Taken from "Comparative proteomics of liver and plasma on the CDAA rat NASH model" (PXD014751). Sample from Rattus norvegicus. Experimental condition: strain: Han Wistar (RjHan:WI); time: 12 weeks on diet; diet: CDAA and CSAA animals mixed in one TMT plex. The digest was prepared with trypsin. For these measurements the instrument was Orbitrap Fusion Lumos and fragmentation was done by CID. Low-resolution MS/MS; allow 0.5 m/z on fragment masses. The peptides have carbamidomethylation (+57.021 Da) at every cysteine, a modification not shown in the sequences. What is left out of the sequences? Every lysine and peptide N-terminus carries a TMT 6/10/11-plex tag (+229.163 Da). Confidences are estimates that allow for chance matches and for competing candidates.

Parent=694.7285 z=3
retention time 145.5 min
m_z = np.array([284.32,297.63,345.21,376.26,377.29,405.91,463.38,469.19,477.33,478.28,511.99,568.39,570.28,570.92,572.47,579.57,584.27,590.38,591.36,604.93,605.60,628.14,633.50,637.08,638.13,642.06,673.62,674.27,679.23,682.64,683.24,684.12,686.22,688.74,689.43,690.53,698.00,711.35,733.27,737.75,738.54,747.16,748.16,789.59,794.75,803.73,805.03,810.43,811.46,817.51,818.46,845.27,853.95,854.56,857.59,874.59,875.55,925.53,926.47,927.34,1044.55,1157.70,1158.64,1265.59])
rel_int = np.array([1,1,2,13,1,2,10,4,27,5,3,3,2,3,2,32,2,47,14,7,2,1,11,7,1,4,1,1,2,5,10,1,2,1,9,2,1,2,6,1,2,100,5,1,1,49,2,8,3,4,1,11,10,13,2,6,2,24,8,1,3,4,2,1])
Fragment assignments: 376.26 = y1+ +K, 477.33 = y2+ +T, 590.38 = y3+ +L, 689.43 = y4+ +V, 817.51 = y5+ +Q, 874.59 = y6+ +G, 1157.70 = y8+ +PW, 579.57 = y8++, 637.08 = y9++ +D, 711.35 = b5+, 810.43 = b6+ +V, 925.53 = b7+ +D, 463.38 = b7++, 511.99 = b8++ +P, 604.93 = b9++ +W, 1265.59 = b10+ +G, 633.50 = b10++, 747.16 = b12++ +QV, 803.73 = b13++ +L, 853.95 = b14++ +T, 570.28 = y8-H2O++, 845.27 = b14-H2O++ or b14-NH3++, 377.29 = y1+ isotope, 478.28 = y2+ isotope, 591.36 = y3+ isotope, 690.53 = y4+ isotope, 811.46 = b6+ isotope, 818.46 = y5+ isotope, 875.55 = y6+ isotope, 926.47 = b7+ isotope, 1158.64 = y8+ isotope
Call: GHSTVVDPWGQVLTK
P(correct): 99%
PTMs: only the fixed ones; Share of listed intensity explained: 82%; Precursor neutral mass: 2081.164 Da; Cleavage: one end was not made by the enzyme